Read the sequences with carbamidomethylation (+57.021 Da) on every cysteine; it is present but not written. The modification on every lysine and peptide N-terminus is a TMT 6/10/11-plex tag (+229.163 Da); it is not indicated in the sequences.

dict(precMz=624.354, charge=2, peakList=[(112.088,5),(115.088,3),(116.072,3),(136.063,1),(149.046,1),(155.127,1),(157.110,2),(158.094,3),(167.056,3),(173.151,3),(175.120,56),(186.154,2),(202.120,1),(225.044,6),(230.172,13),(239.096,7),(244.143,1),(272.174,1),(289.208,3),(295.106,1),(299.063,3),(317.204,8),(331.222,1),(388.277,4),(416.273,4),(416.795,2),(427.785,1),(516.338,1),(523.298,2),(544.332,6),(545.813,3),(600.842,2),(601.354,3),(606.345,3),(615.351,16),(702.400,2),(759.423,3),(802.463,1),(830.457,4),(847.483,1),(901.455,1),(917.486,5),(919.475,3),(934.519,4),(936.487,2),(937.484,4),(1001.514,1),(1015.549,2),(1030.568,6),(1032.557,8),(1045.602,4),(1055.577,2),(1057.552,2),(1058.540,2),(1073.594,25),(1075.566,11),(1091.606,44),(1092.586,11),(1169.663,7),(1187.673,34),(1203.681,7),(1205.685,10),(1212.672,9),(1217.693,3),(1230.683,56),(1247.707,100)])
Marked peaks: Imm-R-NH3 at 112.088, y1-H2O+ at 157.110, y1-NH3+ at 158.094, y1+ at 175.120, cleaved tag at 230.172, a1+ at 289.208, b1+ at 317.204, y2+ at 331.222, a2+ at 388.277, b2+ at 416.273, a3+ at 516.338, b3+ at 544.332, b4+ at 601.354, p-H2O++ at 615.351, b5+ at 702.400, b6+ at 759.423, a7+ at 802.463, b7+ at 830.457, b8+ at 917.486, a9+ at 1045.602, b9-H2O+ at 1055.577, b9+ at 1073.594, p+ at 1247.707
Peptide call: SVQGTGASRR
Est. probability: 99%
Alternative assignments: none
Formula: C47[13C]4H91N18[15N]O17 | Share of listed intensity explained: 49% | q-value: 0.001 | From protein: Large ribosomal subunit protein bL25 (rplY, Q0KEP9)

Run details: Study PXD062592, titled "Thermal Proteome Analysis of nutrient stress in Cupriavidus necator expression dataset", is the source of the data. Material from Cupriavidus necator H16 was analysed. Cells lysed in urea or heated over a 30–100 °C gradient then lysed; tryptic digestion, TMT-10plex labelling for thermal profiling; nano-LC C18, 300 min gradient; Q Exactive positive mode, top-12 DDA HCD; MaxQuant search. Sample conditions: strain: H16; material: cells. The proteins were cleaved with trypsin. MS/MS acquired on Q Exactive. Where isotope peaks gave a fragment's charge, it was converted to its singly charged m/z.